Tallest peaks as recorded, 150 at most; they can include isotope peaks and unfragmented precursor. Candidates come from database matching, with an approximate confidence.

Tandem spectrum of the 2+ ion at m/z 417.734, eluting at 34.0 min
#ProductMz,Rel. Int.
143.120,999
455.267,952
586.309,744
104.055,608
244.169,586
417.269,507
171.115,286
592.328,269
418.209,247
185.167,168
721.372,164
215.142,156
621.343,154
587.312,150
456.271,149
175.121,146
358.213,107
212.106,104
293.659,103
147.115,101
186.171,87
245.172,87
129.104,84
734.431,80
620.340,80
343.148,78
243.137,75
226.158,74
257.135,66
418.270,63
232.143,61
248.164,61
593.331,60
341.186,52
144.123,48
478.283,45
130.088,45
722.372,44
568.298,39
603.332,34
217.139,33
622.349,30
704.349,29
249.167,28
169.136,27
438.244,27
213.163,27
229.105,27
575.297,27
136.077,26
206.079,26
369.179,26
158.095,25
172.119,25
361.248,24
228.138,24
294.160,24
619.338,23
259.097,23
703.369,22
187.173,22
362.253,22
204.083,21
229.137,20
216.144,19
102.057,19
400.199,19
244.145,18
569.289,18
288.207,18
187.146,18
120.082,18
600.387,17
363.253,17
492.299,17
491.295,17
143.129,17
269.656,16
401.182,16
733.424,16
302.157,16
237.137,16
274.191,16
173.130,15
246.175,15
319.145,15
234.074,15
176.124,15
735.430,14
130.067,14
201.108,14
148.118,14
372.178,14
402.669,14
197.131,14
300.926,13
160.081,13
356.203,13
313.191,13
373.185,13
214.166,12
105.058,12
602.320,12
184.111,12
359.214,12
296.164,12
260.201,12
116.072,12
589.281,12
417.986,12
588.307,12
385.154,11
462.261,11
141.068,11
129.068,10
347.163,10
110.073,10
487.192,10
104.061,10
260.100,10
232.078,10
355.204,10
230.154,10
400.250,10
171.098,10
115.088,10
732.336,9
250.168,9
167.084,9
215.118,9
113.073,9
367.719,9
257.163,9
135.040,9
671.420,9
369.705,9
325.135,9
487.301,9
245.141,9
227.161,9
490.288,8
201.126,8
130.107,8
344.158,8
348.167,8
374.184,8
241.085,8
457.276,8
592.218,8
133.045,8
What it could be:
1. IENGFVR (probable)
Chemical formula: C37H59N11O11
Intensity explained: 12%
Bonds covered: 5 of 6
Protein match: N-acetylglucosamine-6-phosphate deacetylase (nagA, A0A2R7ZXS8)
Measured neutral mass: 833.453 Da
Stretches of unproven order: G4-F5
Interpreted peaks:
- imm. E, 102.057
- imm. F, 120.082
- y1-NH3, 158.095
- y1, 175.121
- y1 isotope, 176.124
- a2, 215.142
- a2 isotope, 216.144
- b2, 243.137
- y2-NH3, 257.163
- y2, 274.191
- y4, 478.283
- y5-NH3, 575.297
- y5, 592.328
- y5 isotope, 593.331
- y6-NH3, 704.349
- y6, 721.372
- y6 isotope, 722.372

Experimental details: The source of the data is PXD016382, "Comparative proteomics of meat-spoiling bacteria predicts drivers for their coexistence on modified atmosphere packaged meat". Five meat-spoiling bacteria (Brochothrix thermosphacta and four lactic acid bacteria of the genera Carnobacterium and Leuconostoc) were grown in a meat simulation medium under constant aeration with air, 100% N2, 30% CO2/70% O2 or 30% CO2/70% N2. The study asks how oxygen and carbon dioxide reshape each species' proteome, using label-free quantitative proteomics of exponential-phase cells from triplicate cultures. Experimental condition: material: bacterial cells; medium: meat simulation medium; time: exponential growth phase. Cleavage enzyme: trypsin. Fragment spectra were generated by HCD and measured on Q Exactive HF-X.